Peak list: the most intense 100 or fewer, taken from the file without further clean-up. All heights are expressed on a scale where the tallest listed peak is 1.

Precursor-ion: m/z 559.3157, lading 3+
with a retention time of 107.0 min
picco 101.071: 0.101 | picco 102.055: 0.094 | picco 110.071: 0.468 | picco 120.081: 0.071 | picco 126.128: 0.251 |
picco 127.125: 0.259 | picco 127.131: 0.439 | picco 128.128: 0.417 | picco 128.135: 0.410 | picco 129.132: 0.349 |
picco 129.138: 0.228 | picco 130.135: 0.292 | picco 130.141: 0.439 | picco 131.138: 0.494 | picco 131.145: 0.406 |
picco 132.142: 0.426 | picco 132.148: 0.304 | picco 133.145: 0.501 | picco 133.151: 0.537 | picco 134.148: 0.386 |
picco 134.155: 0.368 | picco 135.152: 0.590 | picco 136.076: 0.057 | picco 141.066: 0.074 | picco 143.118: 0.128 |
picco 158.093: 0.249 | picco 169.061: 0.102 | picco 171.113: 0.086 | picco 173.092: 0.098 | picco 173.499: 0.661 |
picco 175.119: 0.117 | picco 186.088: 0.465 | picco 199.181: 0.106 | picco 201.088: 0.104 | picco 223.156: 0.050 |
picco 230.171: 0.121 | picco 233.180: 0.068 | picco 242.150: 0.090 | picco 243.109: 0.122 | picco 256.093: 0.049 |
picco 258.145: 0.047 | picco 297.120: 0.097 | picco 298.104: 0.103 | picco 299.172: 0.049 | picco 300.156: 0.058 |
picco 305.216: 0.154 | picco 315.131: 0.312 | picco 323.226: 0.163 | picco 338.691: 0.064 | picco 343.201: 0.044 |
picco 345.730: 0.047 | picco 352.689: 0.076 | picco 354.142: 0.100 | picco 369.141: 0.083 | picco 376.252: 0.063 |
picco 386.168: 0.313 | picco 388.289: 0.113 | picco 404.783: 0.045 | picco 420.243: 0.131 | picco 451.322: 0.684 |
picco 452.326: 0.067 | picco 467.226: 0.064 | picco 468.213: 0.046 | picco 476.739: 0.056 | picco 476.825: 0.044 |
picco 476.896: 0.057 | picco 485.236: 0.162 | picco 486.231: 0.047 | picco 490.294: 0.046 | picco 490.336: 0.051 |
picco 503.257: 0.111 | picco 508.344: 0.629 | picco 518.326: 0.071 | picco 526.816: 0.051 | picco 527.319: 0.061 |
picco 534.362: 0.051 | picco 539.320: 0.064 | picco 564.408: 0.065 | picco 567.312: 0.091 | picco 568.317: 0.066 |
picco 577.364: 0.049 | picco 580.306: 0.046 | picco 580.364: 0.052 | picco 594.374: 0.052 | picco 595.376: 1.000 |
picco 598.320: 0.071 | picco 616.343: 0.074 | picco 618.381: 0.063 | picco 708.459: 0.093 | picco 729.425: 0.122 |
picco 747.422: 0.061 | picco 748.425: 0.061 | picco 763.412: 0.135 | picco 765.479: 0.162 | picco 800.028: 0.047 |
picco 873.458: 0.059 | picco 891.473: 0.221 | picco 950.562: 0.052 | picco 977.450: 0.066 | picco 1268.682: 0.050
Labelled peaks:
imm. Q: 101.071
imm. E: 102.055
reporter ion: 126.128
reporter ion: 127.125
reporter ion: 127.131
reporter ion: 128.128
reporter ion: 128.135
reporter ion: 129.132
reporter ion: 129.138
reporter ion: 130.135
reporter ion: 130.141
reporter ion: 131.138
reporter ion: 131.145
reporter ion: 132.142
reporter ion: 132.148
reporter ion: 133.145
reporter ion: 133.151
reporter ion: 134.148
reporter ion: 134.155
reporter ion: 135.152
int AV-CO: 143.118
a(2)+: 158.093
b(2)-NH3+: 169.061
int AV: 171.113
int AE-CO: 173.092
b(2)+: 186.088
int AE: 201.088
int LQ: 242.150
int GQG: 243.109
int GLS: 258.145
b(3)-H2O+: 297.120
b(3)-NH3+: 298.104
int LQG: 299.172
int EAV: 300.156
intact tag: 305.216
b(3)+: 315.131
y(4)-H2O++: 345.730
b(4)-NH3+: 369.141
b(4)+: 386.168
y(1)+: 451.322
y(1)+ isotope: 452.326
b(5)-H2O+: 467.226
b(5)-NH3+: 468.213
b(5)+: 485.236
y(2)-H2O+: 490.336
y(2)+: 508.344
y(3)-H2O+: 577.364
b(6)-H2O+: 580.306
y(3)+: 595.376
b(6)+: 598.320
y(4)+: 708.459
y(5)+: 765.479
y(7)+: 950.562
Candidate peptides: {"NAEAVLQGQGLSGK(tmtpro)": "very high"}
Mods: a TMTpro tag on K14; Chemical formula: C65[13C]7H123N19[15N]2O24; Calculated monoisotopic mass: 1674.9225 Da; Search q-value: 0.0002; Observed mass: 1674.925 Da; Residues the ladder does not order: N1-A2, G8-Q9

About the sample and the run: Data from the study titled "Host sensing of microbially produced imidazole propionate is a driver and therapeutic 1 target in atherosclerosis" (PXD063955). Origin (species): Mus musculus. The peptides result from digestion with trypsin. Mass spectrometer Orbitrap Fusion, fragmentation HCD.